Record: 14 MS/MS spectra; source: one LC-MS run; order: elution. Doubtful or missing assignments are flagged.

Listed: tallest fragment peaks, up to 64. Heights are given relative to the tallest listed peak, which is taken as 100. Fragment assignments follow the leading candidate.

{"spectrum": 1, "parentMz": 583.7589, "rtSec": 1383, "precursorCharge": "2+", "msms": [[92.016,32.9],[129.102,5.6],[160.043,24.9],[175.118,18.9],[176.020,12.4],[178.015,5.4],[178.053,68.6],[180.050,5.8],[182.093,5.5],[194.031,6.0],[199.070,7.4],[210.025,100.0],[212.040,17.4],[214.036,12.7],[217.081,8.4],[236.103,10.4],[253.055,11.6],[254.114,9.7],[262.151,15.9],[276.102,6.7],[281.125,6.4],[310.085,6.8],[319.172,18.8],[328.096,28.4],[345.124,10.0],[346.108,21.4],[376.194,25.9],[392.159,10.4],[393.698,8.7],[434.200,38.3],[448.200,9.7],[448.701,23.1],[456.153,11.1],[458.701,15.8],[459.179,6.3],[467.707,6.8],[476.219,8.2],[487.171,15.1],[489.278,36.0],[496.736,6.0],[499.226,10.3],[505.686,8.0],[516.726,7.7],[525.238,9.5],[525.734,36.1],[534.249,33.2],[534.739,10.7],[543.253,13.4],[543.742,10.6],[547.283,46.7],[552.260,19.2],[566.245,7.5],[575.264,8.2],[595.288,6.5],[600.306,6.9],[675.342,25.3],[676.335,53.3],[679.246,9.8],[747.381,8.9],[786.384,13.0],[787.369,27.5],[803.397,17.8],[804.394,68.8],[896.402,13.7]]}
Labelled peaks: 175.118 is y1 +R; 262.151 is y2 +S; 434.200 is y3 +D[+57.0215]; 547.283 is y4 +L
Proposed peptides:
1) TMNSGELD[+57.0215]SR (weak, 60%)
2) [+57.0215]-TMNSGELDSR (very weak, 10%)
3) other (very weak, 30%)

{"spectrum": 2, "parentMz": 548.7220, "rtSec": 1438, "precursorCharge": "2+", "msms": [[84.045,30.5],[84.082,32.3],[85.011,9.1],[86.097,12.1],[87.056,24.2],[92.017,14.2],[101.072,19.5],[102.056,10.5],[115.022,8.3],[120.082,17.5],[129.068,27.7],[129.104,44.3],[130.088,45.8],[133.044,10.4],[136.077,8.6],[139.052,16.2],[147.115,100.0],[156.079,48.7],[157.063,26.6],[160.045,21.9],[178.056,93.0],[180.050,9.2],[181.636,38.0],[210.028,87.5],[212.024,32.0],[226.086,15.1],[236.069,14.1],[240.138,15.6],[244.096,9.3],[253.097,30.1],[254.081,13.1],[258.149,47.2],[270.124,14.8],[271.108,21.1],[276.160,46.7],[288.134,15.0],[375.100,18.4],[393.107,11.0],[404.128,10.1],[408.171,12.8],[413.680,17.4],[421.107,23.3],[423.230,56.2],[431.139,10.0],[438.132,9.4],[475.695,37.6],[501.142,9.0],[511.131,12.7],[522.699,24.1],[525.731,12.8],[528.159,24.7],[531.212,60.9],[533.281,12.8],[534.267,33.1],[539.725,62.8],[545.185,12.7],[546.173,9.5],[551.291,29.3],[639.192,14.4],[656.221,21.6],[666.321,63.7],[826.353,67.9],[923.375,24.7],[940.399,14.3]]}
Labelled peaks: 147.115 is y1 +K; 276.160 is y2 +E; 423.230 is y3 +F; 551.291 is y4 +Q; 666.321 is y5 +D; 826.353 is y6 +C[+57.0215]; 413.680 is y6²⁺; 940.399 is y7 +N; 157.063 is b1 +[+27.9949]-Q; 271.108 is b2 +N; 431.139 is b3 +C[+57.0215]; 546.173 is b4 +D; 129.104 is y1-H2O; 130.088 is y1-NH3; 258.149 is y2-H2O; 533.281 is y4-H2O; 534.267 is y4-NH3; 923.375 is y7-NH3; 253.097 is b2-H2O; 254.081 is b2-NH3; 528.159 is b4-H2O; 656.221 is b5-H2O; 129.068 is a1; 539.725 is p-H2O²⁺; 244.096 is internal-DQ; 404.128 is internal-C[+57.0215]DQ; 84.045 is imm. E-H2O; 84.082 is imm. K-NH3; 87.056 is imm. N; 101.072 is imm. Q; 102.056 is imm. E; 120.082 is imm. F; 133.044 is imm. C(cam)
Proposed peptides:
1) [+27.9949]-QNC[+57.0215]DQFEK (strong, 90%)
Error: +0.3 ppm | Protein match: Albumin (ALB, P02769) | Order not fixed by the main ion series: none

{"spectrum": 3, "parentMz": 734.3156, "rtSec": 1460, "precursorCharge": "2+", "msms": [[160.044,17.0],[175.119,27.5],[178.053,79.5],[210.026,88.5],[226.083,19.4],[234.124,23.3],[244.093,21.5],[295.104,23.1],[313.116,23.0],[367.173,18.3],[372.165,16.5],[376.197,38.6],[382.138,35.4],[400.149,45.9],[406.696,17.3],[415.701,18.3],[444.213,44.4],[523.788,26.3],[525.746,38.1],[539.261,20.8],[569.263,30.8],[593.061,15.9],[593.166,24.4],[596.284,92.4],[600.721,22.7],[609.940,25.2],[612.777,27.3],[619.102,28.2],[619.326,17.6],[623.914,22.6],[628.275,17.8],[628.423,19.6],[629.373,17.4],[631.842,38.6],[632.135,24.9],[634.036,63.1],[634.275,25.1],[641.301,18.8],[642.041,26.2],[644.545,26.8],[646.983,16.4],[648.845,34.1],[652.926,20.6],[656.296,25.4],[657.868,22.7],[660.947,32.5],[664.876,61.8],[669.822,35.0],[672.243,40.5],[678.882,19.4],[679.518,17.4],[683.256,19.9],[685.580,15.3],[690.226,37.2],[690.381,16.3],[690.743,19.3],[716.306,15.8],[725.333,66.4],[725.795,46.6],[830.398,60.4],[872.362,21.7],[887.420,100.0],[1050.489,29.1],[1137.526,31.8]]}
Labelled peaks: 175.119 is y1 +R; 376.197 is y4 +GSG; 539.261 is y5 +Y; 596.284 is y6 +G; 367.173 is y7²⁺ +H; 830.398 is y8 +P; 415.701 is y8²⁺; 887.420 is y9 +G; 444.213 is y9²⁺; 1050.489 is y10 +Y; 525.746 is y10²⁺; 1137.526 is y11 +S; 569.263 is y11²⁺; 612.777 is y12²⁺ +S; 656.296 is y13²⁺ +S; 244.093 is b2 +[+27.9949]-QS; 872.362 is b8; 406.696 is y8-H2O²⁺; 226.083 is b2-H2O; 313.116 is b3-H2O; 400.149 is b4-H2O
Proposed peptides:
1) [+27.9949]-QSSSYGPHGYGSGR (strong, 90%)
Error: -0.6 ppm | Protein match: Hornerin (HRNR, Q86YZ3) | Order not fixed by the main ion series: G11-G13

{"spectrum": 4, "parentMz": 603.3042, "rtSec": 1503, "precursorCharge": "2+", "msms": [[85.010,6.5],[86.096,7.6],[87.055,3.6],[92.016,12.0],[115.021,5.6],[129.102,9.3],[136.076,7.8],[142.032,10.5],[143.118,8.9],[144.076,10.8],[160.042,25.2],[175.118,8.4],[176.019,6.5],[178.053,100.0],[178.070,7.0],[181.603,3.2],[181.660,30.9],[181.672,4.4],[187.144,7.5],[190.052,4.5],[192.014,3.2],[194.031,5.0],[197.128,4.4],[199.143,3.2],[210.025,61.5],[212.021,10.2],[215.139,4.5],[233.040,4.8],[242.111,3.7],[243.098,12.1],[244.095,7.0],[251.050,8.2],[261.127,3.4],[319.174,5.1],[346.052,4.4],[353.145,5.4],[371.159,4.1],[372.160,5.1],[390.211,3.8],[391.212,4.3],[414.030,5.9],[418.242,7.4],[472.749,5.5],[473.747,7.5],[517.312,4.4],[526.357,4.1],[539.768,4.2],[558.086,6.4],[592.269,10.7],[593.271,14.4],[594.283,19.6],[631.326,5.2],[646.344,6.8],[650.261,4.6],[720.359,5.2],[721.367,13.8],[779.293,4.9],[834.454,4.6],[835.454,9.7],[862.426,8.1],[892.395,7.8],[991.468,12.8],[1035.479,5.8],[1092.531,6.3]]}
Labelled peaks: nothing assigned
Proposed peptides: unknown

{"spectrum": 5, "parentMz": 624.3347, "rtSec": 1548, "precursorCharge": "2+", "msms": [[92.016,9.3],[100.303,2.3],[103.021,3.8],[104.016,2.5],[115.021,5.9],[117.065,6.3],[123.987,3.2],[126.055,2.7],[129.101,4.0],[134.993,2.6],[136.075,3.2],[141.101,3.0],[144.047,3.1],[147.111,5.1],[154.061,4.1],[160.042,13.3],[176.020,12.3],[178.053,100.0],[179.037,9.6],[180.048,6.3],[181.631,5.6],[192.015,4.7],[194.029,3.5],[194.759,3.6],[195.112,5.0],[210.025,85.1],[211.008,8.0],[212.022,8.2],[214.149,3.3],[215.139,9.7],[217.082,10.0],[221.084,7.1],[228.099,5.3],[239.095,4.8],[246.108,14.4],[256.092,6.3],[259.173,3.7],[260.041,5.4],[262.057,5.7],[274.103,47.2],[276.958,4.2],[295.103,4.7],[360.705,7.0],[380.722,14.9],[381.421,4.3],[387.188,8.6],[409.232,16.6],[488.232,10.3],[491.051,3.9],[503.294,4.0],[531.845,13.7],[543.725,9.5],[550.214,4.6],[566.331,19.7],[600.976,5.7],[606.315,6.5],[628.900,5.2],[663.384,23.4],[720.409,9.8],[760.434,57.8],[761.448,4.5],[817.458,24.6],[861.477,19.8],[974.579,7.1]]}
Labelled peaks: 147.111 is y1 +K; 566.331 is y5; 663.384 is y6 +P; 760.434 is y7 +P; 380.722 is y7²⁺; 861.477 is y8 +T; 974.579 is y9 +I; 274.103 is b2 +SE[+57.0215]; 387.188 is b3 +I; 488.232 is b4 +T; 129.101 is y1-H2O; 256.092 is b2-H2O; 246.108 is a2
Proposed peptides:
1) SE[+57.0215]ITPPPPQPK (weak, 40%)
2) [+57.0215]-SEITPPPPQPK (very weak, 30%)
3) other (very weak, 30%)

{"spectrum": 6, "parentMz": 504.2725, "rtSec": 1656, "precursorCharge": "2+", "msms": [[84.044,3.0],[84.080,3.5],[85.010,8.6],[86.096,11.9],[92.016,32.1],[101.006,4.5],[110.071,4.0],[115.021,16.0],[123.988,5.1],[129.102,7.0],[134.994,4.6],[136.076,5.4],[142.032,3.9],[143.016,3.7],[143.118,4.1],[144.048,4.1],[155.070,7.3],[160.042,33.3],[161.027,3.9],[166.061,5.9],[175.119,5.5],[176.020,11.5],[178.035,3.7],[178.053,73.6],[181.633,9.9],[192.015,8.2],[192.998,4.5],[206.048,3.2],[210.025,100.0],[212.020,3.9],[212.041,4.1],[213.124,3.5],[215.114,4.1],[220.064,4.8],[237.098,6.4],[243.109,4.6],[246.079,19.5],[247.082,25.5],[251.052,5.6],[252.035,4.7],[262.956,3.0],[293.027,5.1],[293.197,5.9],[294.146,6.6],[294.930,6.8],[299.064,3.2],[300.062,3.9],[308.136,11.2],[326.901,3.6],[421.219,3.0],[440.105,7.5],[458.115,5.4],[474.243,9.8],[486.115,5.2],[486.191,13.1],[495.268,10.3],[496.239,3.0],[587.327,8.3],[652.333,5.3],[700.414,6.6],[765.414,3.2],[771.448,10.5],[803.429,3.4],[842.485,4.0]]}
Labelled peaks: 175.119 is y1 +R; 474.243 is y5; 587.327 is y6 +L; 700.414 is y7 +L; 771.448 is y8 +A; 842.485 is y9 +A; 166.061 is b1 +[+27.9949]-H; 237.098 is b2 +A; 308.136 is b3 +A; 421.219 is b4 +L; 495.268 is p-H2O²⁺; 84.044 is imm. Q-NH3; 86.096 is imm. L/I; 110.071 is imm. H
Proposed peptides:
1) [+27.9949]-HAALLGGGQR (moderate, 70%)
2) other (very weak, 30%)

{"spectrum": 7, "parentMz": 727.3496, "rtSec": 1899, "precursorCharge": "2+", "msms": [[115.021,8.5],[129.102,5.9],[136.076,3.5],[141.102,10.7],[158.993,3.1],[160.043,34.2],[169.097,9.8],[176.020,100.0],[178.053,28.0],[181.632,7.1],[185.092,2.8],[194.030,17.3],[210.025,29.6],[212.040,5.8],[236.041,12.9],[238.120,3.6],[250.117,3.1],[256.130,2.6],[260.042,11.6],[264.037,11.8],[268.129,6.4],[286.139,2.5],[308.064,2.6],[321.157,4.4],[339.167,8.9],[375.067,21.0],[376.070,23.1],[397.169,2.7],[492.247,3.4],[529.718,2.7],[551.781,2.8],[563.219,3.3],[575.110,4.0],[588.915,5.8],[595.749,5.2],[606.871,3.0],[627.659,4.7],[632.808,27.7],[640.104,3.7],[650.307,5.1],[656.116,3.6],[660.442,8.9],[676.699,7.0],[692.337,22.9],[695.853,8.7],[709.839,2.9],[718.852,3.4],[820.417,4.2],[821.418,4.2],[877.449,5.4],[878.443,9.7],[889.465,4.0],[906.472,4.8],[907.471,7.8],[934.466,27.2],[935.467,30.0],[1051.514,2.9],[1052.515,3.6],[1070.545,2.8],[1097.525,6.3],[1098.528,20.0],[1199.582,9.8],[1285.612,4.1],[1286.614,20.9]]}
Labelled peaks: 650.307 is y6; 820.417 is y8 +GL; 877.449 is y9 +G; 934.466 is y10 +G; 1097.525 is y11 +Y; 1285.612 is y13 +ST; 169.097 is b2 +AP; 256.130 is b3 +S; 238.120 is b3-H2O; 339.167 is b4-H2O; 141.102 is a2; 136.076 is imm. Y; 821.418 is y8 iso1; 935.467 is y10 iso1
Proposed peptides:
1) APSTYGGGLSVSSS[+27.9949]R (very weak, 10%)
2) APSTYGGGLSVSS[+27.9949]SR (very weak, 10%)
3) APSTYGGGLSVS[+27.9949]SSR (very weak, 10%)
4) APSTYGGGLS[+27.9949]VSSSR (very weak, 10%)
5) other (weak, 60%)

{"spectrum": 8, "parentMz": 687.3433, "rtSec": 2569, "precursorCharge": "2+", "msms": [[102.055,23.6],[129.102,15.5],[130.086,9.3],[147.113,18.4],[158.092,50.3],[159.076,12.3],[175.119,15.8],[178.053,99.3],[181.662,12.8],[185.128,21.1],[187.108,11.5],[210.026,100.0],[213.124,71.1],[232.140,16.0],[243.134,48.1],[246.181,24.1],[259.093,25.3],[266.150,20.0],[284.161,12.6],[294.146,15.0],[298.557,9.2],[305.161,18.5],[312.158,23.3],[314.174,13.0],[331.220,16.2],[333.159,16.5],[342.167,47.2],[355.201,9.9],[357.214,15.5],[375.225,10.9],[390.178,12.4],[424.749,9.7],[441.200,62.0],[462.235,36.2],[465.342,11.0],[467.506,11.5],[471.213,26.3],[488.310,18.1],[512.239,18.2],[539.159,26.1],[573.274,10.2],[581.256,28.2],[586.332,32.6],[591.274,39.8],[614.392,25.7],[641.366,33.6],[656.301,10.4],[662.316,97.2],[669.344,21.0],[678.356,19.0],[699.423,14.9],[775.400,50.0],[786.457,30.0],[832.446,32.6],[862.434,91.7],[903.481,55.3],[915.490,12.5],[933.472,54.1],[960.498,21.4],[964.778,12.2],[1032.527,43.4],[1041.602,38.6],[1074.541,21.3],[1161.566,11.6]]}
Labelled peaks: 147.113 is y1 +K; 246.181 is y2 +V; 375.225 is y3 +E; 488.310 is y4 +L; 832.446 is y7 +NTE; 903.481 is y8 +A; 1032.527 is y9 +E; 1161.566 is y10 +E; 213.124 is b2 +[+27.9949]-AL; 342.167 is b3 +E; 471.213 is b4 +E; 129.102 is y1-H2O; 130.086 is y1-NH3; 357.214 is y3-H2O; 185.128 is a2; 314.174 is a3; 102.055 is imm. E
Proposed peptides:
1) [+27.9949]-ALEEANTELEVK (strong, 90%)
Error: -0.1 ppm | Order not fixed by the main ion series: A1-L2, N6-E8

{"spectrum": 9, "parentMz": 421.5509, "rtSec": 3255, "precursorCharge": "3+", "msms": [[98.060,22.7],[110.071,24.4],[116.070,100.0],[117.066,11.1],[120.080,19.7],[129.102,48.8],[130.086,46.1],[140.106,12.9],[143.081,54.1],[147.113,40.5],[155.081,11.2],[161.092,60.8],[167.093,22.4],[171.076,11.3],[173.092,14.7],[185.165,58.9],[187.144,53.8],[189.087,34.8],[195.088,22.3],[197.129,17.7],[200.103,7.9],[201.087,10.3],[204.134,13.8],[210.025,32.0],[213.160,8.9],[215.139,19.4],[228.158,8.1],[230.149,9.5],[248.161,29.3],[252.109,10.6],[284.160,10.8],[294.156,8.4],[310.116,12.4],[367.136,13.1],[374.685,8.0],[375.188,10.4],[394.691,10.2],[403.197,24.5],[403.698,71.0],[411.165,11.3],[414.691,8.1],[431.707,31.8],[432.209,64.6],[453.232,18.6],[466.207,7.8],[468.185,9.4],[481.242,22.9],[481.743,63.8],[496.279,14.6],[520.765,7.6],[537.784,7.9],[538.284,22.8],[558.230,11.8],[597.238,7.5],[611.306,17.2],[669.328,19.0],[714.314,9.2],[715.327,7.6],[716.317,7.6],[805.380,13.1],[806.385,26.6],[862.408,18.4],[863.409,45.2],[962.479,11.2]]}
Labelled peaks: 147.113 is y1 +K; 248.161 is y2 +T; 496.279 is y4 +TF; 611.306 is y5 +D; 805.380 is y6 +H[+57.0215]; 403.197 is y6²⁺; 862.408 is y7 +G; 431.707 is y7²⁺; 481.242 is y8²⁺ +V; 537.784 is y9²⁺ +L; 189.087 is b2 +ST; 129.102 is y1-H2O; 130.086 is y1-NH3; 230.149 is y2-H2O; 116.070 is y2-NH3²⁺; 171.076 is b2-H2O; 284.160 is b3-H2O; 375.188 is b7-H2O²⁺; 161.092 is a2; 367.136 is internal-GH[+57.0215]D; 411.165 is internal-H[+57.0215]DT; 466.207 is internal-VGH[+57.0215]D; 468.185 is internal-GH[+57.0215]DT; 558.230 is internal-H[+57.0215]DTF; 110.071 is imm. H; 120.080 is imm. F
Proposed peptides:
1) STLVGH[+57.0215]DTFTK (moderate, 75%)
2) other (very weak, 25%)

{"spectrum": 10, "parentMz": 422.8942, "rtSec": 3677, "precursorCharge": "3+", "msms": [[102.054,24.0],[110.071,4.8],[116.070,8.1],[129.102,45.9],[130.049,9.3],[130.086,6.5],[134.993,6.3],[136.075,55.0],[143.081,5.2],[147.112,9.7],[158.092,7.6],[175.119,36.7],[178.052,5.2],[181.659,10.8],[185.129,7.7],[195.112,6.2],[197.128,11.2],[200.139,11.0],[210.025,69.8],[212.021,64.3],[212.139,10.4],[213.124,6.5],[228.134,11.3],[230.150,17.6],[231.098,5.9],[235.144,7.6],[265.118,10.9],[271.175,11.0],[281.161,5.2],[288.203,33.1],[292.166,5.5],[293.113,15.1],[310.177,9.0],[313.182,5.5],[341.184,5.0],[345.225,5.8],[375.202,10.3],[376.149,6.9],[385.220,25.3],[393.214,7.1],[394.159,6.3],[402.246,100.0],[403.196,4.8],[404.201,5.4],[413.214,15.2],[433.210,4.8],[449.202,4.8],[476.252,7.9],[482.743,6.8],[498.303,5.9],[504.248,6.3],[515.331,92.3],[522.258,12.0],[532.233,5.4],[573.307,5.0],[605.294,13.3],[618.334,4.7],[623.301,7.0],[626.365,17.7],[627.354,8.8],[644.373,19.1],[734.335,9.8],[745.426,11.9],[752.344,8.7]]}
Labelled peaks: nothing assigned
Proposed peptides: no confident match

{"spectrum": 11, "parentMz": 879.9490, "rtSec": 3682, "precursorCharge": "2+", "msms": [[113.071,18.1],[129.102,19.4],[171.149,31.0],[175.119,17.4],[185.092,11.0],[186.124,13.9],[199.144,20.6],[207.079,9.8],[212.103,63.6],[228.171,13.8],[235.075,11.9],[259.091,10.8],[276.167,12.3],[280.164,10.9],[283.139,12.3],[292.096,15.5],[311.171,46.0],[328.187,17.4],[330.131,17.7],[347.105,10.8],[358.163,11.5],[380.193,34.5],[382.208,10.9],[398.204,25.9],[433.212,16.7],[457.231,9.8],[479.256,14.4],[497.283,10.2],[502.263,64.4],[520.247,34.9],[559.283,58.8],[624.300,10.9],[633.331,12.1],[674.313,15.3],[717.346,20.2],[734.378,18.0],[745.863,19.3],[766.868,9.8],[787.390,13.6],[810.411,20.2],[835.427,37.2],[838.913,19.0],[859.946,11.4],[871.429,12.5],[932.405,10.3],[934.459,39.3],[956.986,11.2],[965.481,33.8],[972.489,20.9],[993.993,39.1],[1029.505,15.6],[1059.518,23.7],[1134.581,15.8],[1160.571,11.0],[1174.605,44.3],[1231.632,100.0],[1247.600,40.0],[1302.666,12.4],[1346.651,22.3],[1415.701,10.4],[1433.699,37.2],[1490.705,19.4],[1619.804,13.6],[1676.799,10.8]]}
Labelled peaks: 175.119 is y1 +R; 276.167 is y2 +T; 559.283 is y4 +PE[+57.0215]; 674.313 is y5 +D; 787.390 is y6 +L; 934.459 is y7 +F; 1134.581 is y9 +SI; 1231.632 is y10 +P; 1302.666 is y11 +A; 199.144 is b2 +VV; 328.187 is b3 +E; 457.231 is b4 +E; 171.149 is a2; 871.429 is p-NH3²⁺; 330.131 is internal-EEA; 358.163 is internal-VEE
Proposed peptides:
1) VVEEAPSIFLDPE[+57.0215]TR (weak, 40%)
2) VVEEAPSIFLD[+57.0215]PETR (very weak, 35%)
3) other (very weak, 25%)

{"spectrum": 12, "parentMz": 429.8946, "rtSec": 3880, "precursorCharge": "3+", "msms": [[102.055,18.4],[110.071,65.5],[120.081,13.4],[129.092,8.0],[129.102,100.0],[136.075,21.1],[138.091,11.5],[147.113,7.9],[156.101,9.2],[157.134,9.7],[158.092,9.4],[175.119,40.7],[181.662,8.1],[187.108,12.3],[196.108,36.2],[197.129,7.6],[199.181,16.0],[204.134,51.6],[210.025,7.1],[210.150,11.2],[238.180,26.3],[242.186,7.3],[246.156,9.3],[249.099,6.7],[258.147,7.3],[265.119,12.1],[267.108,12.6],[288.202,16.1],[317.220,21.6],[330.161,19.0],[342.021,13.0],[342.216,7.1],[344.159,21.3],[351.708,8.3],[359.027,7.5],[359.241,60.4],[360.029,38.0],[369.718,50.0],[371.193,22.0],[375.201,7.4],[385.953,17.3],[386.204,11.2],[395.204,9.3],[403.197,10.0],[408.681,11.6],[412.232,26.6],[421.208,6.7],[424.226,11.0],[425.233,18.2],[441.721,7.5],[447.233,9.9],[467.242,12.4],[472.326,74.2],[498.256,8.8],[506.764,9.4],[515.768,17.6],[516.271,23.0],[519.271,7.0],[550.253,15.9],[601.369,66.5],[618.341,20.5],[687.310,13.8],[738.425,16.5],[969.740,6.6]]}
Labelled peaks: 175.119 is y1 +R; 288.202 is y2 +L; 359.241 is y3 +A; 472.326 is y4 +L; 601.369 is y5 +E; 738.425 is y6 +H; 369.718 is y6²⁺; 515.768 is y8²⁺ +YE; 258.147 is b2 +[+27.9949]-TK; 421.208 is b3 +Y; 550.253 is b4 +E; 687.310 is b5 +H; 344.159 is b5²⁺; 408.681 is b6²⁺ +E; 158.092 is y1-NH3; 342.216 is y3-NH3; 425.233 is y7-H2O²⁺; 506.764 is y8-H2O²⁺; 403.197 is b3-H2O; 102.055 is a1; 424.226 is p-NH3³⁺; 249.099 is internal-EH-H2O; 267.108 is internal-EH; 110.071 is imm. H; 136.075 is imm. Y
Proposed peptides:
1) [+27.9949]-TKYEHELALR (moderate, 75%)
2) T[+27.9949]KYEHELALR (very weak, 15%)
Protein match: Keratin, type I cytoskeletal 16 (KRT16, P08779)

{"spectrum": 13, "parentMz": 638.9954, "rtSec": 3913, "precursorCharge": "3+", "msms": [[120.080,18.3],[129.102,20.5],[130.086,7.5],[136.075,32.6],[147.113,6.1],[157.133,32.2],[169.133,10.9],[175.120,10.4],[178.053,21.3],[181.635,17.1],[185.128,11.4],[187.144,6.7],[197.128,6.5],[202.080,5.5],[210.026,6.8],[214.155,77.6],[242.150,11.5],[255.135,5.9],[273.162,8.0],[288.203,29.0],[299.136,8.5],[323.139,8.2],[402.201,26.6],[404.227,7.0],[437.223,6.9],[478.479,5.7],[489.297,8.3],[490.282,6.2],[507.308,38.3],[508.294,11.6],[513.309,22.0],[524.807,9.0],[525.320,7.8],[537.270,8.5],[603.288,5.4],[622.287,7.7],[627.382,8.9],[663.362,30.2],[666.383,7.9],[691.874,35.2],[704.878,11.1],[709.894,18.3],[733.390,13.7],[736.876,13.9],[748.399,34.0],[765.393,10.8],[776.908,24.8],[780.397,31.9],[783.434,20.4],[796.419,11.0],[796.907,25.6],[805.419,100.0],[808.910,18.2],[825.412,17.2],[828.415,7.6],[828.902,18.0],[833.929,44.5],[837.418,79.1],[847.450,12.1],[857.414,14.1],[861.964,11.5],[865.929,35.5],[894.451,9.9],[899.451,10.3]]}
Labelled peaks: 175.120 is y1 +R; 288.203 is y2 +L; 627.382 is y5 +PLE; 513.309 is y8²⁺ +LER; 663.362 is y10²⁺ +QD[+57.0215]; 691.874 is y11²⁺ +G; 765.393 is y12²⁺ +M[+15.9949]; 808.910 is y13²⁺ +S; 865.929 is y14²⁺ +N; 185.128 is b2 +AL; 733.390 is y12-CH4SO²⁺; 776.908 is y13-CH4SO²⁺; 833.929 is y14-CH4SO²⁺; 857.414 is y14-NH3²⁺; 157.133 is a2
Proposed peptides:
1) ALNSM[+15.9949]GQD[+57.0215]LERPLELR (moderate, 65%)
2) other (very weak, 35%)

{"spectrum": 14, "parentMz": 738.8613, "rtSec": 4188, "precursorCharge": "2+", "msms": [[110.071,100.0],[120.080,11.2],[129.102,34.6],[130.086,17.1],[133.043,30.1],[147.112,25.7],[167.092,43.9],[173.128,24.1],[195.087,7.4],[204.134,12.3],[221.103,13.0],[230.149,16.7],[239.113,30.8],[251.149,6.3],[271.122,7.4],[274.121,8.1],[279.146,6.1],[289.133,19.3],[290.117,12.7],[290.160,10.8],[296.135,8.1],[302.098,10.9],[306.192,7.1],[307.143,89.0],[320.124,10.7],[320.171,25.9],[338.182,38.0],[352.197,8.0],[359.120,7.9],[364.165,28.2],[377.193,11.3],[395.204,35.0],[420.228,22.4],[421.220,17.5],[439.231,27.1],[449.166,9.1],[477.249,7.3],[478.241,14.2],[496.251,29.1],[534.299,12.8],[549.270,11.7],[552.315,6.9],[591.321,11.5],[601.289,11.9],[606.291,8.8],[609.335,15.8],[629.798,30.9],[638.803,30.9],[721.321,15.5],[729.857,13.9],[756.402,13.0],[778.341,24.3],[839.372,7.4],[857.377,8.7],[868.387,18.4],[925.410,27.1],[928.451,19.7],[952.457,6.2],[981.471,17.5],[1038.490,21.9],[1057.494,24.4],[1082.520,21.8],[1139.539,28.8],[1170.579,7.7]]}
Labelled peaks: 147.112 is y1 +K; 307.143 is y2 +C[+57.0215]; 420.228 is y3 +L; 549.270 is y4 +E; 721.321 is y6 +GD; 868.387 is y7 +F; 981.471 is y8 +L; 1082.520 is y9 +T; 638.803 is y10²⁺ +H[+57.0215]; 395.204 is b3 +SLH[+57.0215]; 496.251 is b4 +T; 609.335 is b5 +L; 756.402 is b6 +F; 928.451 is b8 +GD; 1057.494 is b9 +E; 1170.579 is b10 +L; 129.102 is y1-H2O; 130.086 is y1-NH3; 289.133 is y2-H2O; 290.117 is y2-NH3; 629.798 is y10-H2O²⁺; 377.193 is b3-H2O; 478.241 is b4-H2O; 591.321 is b5-H2O; 173.128 is a2; 729.857 is p-H2O²⁺; 274.121 is internal-LC[+57.0215]; 296.135 is internal-H[+57.0215]T; 302.098 is internal-GDE; 320.124 is internal-FGD; 449.166 is internal-FGDE; 110.071 is imm. H; 120.080 is imm. F; 133.043 is imm. C(cam)
Proposed peptides:
1) SLH[+57.0215]TLFGDELC[+57.0215]K (weak, 50%)
2) SLHTLFGD[+57.0215]ELC[+57.0215]K (very weak, 15%)
3) other (very weak, 35%)

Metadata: Sample origin: Mus musculus. Sample conditions: material: keratinocytes; genotype: Cre-inducible TurboID-MAP3K1 transgenic. The proteins had been digested by trypsin. The fragmentation method was HCD, and the measurements were made on Orbitrap Eclipse.